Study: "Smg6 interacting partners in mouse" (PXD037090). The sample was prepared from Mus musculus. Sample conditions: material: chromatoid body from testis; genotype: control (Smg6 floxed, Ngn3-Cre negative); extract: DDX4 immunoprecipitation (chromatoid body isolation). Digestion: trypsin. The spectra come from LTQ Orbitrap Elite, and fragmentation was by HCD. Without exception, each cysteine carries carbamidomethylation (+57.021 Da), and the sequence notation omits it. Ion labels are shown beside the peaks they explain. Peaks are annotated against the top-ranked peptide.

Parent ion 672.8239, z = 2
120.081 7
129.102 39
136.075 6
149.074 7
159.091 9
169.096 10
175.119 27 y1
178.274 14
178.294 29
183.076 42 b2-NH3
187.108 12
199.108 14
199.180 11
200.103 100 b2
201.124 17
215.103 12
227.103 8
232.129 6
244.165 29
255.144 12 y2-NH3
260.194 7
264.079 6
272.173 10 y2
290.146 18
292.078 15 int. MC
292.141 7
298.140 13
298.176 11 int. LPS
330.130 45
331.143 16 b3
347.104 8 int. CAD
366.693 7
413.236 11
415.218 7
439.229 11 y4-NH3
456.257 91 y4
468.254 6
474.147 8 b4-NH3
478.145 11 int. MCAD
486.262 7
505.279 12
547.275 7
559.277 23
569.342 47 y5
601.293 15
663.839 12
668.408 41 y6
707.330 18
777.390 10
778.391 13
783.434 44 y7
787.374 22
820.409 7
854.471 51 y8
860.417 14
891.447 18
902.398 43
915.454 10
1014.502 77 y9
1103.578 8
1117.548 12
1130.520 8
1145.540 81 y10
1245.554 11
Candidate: AQMCADVLPSPR, 0.99
Mods: only the fixed ones | Chemical formula: C55H93N17O18S2 | Precursor mass error: +0.5 ppm | Share of listed intensity explained: 53% | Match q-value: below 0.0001 | From protein: DNA topoisomerase 2-alpha (Top2a, Q01320) | Residues: 1202-1213 | Precursor neutral mass: 1343.633 Da | Residues whose order the peaks leave open: A1-Q2, P9-S10
Likely also present: VDDIDWDQNPK/2 at m/z 672.81, with b2 215.103, y2 244.165, b3 330.130, y5 601.293, y6 787.374, y7 902.398